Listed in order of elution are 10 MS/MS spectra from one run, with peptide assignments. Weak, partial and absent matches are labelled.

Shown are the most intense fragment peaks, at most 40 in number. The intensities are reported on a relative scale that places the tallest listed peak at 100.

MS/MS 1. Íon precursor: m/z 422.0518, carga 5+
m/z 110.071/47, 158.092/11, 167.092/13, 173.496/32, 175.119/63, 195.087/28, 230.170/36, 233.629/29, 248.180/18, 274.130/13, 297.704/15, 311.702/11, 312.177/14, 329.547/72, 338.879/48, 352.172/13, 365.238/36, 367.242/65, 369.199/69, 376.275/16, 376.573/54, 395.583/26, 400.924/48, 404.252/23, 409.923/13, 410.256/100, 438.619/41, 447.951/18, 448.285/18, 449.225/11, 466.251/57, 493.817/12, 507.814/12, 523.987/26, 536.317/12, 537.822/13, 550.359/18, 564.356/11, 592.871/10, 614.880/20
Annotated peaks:
y1 +R	175.119
y2 +H	312.177
y3 +G	369.199
y4 +P	466.251
y4++	233.629
y1-NH3	158.092
y3-NH3	352.172
y4-NH3	449.225
Imm-H	110.071
whole tag	230.170
Candidate: [TMT6plex]-TK[TMT6plex]YYITIIDAPGHR
Chance of being right: 90%
Alternatives: none found
Theoretical neutral mass: 2105.2039 Da
Explained intensity: 29%
Stretches of unproven order: T1-A10

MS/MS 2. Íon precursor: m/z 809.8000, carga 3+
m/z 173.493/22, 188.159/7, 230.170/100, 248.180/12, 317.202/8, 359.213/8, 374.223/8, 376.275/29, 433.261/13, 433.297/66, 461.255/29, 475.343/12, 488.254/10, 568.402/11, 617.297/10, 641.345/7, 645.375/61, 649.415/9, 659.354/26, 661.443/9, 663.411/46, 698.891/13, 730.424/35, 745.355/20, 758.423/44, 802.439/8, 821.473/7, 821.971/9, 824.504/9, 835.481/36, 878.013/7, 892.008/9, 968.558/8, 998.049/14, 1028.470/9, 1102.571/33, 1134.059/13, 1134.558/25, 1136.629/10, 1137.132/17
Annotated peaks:
y1 +K[TMT6plex]	376.275
y2 +G	433.297
y4 +PN[Deamidated]	645.375
y8	1102.571
y9++ +K[TMT6plex]	730.424
b1 +[TMT6plex]-S	317.202
b2 +G	374.223
b3 +S	461.255
b5 +PT	659.354
b6 +V	758.423
b8 +PI	968.558
b9++ +K[TMT6plex]	663.411
b13++	892.008
b15++ +PN[Deamidated]	998.049
b5-H2O	641.345
a3	433.261
PIK[TMT6plex] internal	568.402
whole tag	230.170
Candidate: [TMT6plex]-SGSPTVPIK[TMT6plex]PSC[Carbamidomethyl]IPN[Deamidated]GK[TMT6plex]
Chance of being right: 99%
Alternatives: none found
Theoretical neutral mass: 2426.3812 Da
Explained intensity: 66%
Stretches of unproven order: P4-T5, P7-I8, P10-I13, P14-N15

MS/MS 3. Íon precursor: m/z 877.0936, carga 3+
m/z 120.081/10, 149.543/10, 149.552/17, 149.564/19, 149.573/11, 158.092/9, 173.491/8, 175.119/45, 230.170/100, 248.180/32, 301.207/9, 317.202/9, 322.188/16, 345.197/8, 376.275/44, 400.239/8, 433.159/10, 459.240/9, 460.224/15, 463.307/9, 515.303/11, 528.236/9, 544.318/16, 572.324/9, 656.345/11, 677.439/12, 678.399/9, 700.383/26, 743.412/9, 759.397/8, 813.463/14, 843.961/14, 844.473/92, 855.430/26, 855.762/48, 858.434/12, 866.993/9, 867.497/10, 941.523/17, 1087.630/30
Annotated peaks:
y1 +R	175.119
y7	1087.630
y7++	544.318
y11++	759.397
b1 +[TMT6plex]-D	345.197
b2 +D	460.224
y1-NH3	158.092
b4-CH4SO	656.345
a1	317.202
precursor-CH4SO+++	855.430
Imm-F	120.081
whole tag	230.170
precursor-CH4SO+++ M+1	855.762
Candidate: [TMT6plex]-DDM[Oxidation]IFEDC[Carbamidomethyl]GNVPSELK[TMT6plex]ER via the M+1 peak
Chance of being right: 70%
Alternatives: none found

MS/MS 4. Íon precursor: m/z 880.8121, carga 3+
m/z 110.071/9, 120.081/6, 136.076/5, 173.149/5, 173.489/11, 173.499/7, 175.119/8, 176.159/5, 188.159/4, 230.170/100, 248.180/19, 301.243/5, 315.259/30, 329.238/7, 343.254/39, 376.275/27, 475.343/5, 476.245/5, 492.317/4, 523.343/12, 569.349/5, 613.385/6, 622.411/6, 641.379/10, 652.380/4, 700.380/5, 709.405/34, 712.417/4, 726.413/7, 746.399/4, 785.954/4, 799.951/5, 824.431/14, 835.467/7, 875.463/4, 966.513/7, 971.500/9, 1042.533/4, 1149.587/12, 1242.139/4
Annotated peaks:
y1 +K[TMT6plex]	376.275
y2 +F	523.343
y3 +E	652.380
y4 +G	709.405
y5 +N[Deamidated]	824.431
y6 +F	971.500
y7 +A	1042.533
y16++	1149.587
b1 +[TMT6plex]-I	343.254
b3 +PE	569.349
b5++ +GK[TMT6plex]	492.317
b9++	726.413
b10++ +F	799.951
b11++ +A	835.467
b13++ +FN[Deamidated]	966.513
a1	315.259
PEGK[TMT6plex] internal	641.379
Imm-F	120.081
whole tag	230.170
Candidate: [TMT6plex]-IPEGK[TMT6plex]PENQFAFN[Deamidated]GEFK[TMT6plex]
Chance of being right: 99%
Alternatives: none found
Theoretical neutral mass: 2639.4204 Da
Explained intensity: 72%
Stretches of unproven order: P2-E3, G4-K5, P6-Q9

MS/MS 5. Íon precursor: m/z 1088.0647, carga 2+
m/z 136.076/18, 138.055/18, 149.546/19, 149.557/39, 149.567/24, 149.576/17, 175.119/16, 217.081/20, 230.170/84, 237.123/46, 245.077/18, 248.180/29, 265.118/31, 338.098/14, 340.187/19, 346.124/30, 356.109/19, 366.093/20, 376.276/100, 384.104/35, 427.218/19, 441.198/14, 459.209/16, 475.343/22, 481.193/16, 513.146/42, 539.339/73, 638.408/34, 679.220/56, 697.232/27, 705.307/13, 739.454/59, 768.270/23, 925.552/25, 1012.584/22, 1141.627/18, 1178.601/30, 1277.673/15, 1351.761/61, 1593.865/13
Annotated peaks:
y1 +K[TMT6plex]	376.276
y2 +Y	539.339
y3 +V	638.408
y4 +T	739.454
y6 +SV	925.552
y7 +S	1012.584
y8 +E	1141.627
y10 +PI	1351.761
b2 +TY	265.118
b4 +TD	481.193
b6-H2O	705.307
a2	237.123
TD internal	217.081
DE internal	245.077
PIE internal	340.187
TDE internal	346.124
PIES internal	427.218
TDEL internal	459.209
Imm-Y	136.076
whole tag	230.170
Candidate: TYTDELTPIESSVTVYK[TMT6plex]
Chance of being right: 99%
Alternatives: none found
Theoretical neutral mass: 2174.1197 Da
Explained intensity: 59%
Stretches of unproven order: T1-Y2, T3-D4, E5-T7, P8-I9, S12-V13

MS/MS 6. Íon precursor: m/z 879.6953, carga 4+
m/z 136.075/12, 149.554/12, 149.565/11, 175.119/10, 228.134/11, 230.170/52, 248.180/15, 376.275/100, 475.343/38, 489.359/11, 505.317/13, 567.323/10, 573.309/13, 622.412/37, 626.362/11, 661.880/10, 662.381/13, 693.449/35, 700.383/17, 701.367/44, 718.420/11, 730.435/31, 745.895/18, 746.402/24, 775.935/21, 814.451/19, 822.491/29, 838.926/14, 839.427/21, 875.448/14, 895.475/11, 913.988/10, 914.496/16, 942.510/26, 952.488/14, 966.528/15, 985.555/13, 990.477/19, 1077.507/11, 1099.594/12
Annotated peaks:
y1 +K[TMT6plex]	376.275
y2 +I	489.359
y10++	745.895
y12++ +AD	838.926
y13++ +L	895.475
y14++ +N	952.488
b3 +[TMT6plex]-N[Deamidated]DL	573.309
b4 +Q	701.367
b5 +L	814.451
b6 +Q	942.510
precursor-NH3++++	875.448
whole tag	230.170
y10++ M+1	746.402
y12++ M+1	839.427
Candidate: [TMT6plex]-N[Deamidated]DLQLQVQAEQDNLADAEERC[Carbamidomethyl]DQLIK[TMT6plex]
Chance of being right: 85%
Alternatives: none found
Theoretical neutral mass: 3514.7615 Da
Explained intensity: 46%
Stretches of unproven order: N1-L3, V7-D12, A15-D16, A17-L24

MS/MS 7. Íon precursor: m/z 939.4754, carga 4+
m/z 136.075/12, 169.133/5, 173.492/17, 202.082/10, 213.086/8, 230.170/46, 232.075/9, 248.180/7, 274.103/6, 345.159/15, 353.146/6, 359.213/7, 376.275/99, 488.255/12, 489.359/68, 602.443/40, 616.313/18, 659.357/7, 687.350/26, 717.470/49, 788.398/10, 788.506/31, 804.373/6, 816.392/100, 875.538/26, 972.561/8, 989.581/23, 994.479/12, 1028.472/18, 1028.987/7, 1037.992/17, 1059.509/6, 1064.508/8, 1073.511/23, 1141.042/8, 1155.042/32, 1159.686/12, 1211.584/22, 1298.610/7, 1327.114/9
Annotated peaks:
y1 +K[TMT6plex]	376.275
y2 +L	489.359
y3 +L	602.443
y4 +D	717.470
y5 +A	788.506
y6 +S	875.538
y7 +N	989.581
y9 +GL	1159.686
b1 +[TMT6plex]-E	359.213
b2 +E	488.255
b3 +Q	616.313
b4 +A	687.350
b5 +E	816.392
b7 +PD	1028.472
b19++	1298.610
b20++ +G	1327.114
y7-NH3	972.561
a4	659.357
a5	788.398
NS internal	202.082
PD internal	213.086
DGT internal	274.103
Imm-Y	136.075
whole tag	230.170
Candidate: [TMT6plex]-EEQAEPDGTE[Carbamidomethyl]DADK[TMT6plex]SAYLMGLNSADLLK[TMT6plex]
Chance of being right: 40%
Alternatives: [TMT6plex]-EEQAEPDGTEDADK[TMT6plex]SAYLM[Carbamidomethyl]GLNSADLLK[TMT6plex], 15%; [TMT6plex]-EEQAEPDGTEDAD[Carbamidomethyl]K[TMT6plex]SAYLMGLNSADLLK[TMT6plex], 5%; [TMT6plex]-EEQAEPDGTED[Carbamidomethyl]ADK[TMT6plex]SAYLMGLNSADLLK[TMT6plex], 5%
Positional isomers that this scan does not fully resolve.

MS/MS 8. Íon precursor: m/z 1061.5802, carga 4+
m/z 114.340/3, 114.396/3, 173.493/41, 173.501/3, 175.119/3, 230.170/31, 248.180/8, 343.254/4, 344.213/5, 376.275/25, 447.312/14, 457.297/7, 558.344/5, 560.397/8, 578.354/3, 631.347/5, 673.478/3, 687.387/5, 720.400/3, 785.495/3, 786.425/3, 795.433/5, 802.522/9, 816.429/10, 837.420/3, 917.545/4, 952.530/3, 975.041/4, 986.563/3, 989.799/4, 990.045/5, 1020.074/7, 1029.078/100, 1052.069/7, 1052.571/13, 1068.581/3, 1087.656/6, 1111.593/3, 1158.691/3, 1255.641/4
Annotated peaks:
y1 +K[TMT6plex]	376.275
y3 +AM	578.354
y14++	975.041
b11++	720.400
whole tag	230.170
Candidate: QSK[TMT6plex]PVTTPEEIAQVATISANGDK[TMT6plex]EIGNIISDAMK[TMT6plex]
Chance of being right: 60%
Alternatives: none found

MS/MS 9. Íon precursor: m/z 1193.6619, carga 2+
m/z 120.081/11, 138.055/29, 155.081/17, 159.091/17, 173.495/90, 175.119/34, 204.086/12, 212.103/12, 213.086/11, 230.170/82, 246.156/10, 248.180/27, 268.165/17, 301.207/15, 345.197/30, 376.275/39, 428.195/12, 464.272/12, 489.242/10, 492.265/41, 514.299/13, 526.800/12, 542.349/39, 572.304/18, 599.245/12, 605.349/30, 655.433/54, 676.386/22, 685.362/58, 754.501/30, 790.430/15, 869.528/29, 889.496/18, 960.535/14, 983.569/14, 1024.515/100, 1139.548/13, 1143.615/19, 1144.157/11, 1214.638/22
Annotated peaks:
y1 +R	175.119
y4 +PIE	514.299
b1 +[TMT6plex]-D	345.197
b2 +F	492.265
b3 +L	605.349
b4 +A	676.386
b6 +GG	790.430
b7 +V	889.496
b8 +A	960.535
a2	464.272
VAP internal	268.165
Imm-F	120.081
whole tag	230.170
Candidate: [TMT6plex]-DFLAGGVAAAISK[Succinyl]TAVAPIER
Chance of being right: 35%
Alternatives: none found

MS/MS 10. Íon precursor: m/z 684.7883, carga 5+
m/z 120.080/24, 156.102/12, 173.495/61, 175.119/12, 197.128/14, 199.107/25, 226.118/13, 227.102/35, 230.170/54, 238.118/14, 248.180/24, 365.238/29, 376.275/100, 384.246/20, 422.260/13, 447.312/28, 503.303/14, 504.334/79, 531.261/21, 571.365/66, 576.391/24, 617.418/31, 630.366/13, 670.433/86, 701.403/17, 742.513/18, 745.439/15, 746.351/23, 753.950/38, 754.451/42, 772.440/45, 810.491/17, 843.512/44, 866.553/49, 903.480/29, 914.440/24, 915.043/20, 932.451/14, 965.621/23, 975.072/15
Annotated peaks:
y1 +R	175.119
y4 +K[TMT6plex]PL	742.513
y11++	753.950
y12++ +L	810.491
y15++ +DTI	975.072
b3 +[TMT6plex]-EGN[Deamidated]	531.261
b6 +ASG	746.351
b8 +VS	932.451
y11-NH3++	745.439
b8-H2O	914.440
whole tag	230.170
y11++ M+1	754.451
Candidate: [TMT6plex]-EGN[Deamidated]ASGVSLLEALDTILPPTRPTDK[TMT6plex]PLR
Chance of being right: 85%
Alternatives: none found
Theoretical neutral mass: 3418.9077 Da
Explained intensity: 24%
Stretches of unproven order: E1-N3, A4-G6, V7-S8, L9-L13, D14-I16, P18-D24, K25-L27

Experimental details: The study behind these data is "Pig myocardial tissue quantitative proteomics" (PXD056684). The sample derives from Sus scrofa domesticus. The study asks how low cumulative doses of doxorubicin affect the myocardium of pigs with pre-existing left ventricular pressure overload from aortic banding. Sixteen pigs were split into control, doxorubicin, banding and banding plus doxorubicin groups, and the heart tissue was analysed by TMT10plex quantitative proteomics, with groups mixed within each multiplex run. The sample: strain: Large White; material: myocardial tissue. Digest: trypsin. Spectra were acquired by HCD fragmentation; the instrument was Orbitrap Fusion.